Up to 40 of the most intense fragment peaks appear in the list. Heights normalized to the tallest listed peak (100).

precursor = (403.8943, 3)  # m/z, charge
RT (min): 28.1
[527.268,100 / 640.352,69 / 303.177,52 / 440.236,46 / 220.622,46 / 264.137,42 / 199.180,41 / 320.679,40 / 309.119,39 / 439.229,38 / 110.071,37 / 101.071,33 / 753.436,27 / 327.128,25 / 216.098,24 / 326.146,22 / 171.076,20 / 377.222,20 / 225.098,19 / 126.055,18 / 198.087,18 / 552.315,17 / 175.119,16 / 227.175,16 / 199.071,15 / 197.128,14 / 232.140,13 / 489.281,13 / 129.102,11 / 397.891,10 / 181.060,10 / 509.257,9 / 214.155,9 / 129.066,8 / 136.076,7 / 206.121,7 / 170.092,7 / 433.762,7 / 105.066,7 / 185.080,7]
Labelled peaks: [(175.119, "y(1) +R"), (232.140, "y(2) +G"), (303.177, "y(3) +A"), (440.236, "y(4) +H"), (220.622, "y(4)++"), (527.268, "y(5) +S"), (264.137, "y(5)++"), (640.352, "y(6) +L"), (320.679, "y(6)++"), (753.436, "y(7) +I"), (377.222, "y(7)++"), (433.762, "y(8)++ +I"), (216.098, "b(2) +QS"), (509.257, "y(5)-H2O"), (489.281, "y(9)-NH3++"), (198.087, "b(2)-H2O"), (199.071, "b(2)-NH3"), (326.146, "b(3)-H2O"), (327.128, "b(3)-NH3"), (439.229, "b(4)-H2O"), (552.315, "b(5)-H2O"), (101.071, "a(1)"), (397.891, "prec-H2O+++"), (129.066, "internal-AG"), (199.180, "internal-II-CO"), (225.098, "internal-SH"), (227.175, "internal-II"), (110.071, "imm. H")]
Top candidate: QSQIILSHAGR [almost certain, 99%]
Formula: C51H88N18O16
Precursor mass error: -1.2 ppm
Share of listed intensity explained: 84%
Bonds covered: 9 of 10
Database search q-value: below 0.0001
Measured neutral mass: 1208.661 Da

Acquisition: Taxonomy: Drosophila melanogaster. Proteolysis: trypsin. Fragment spectra were generated by HCD and measured on Q Exactive.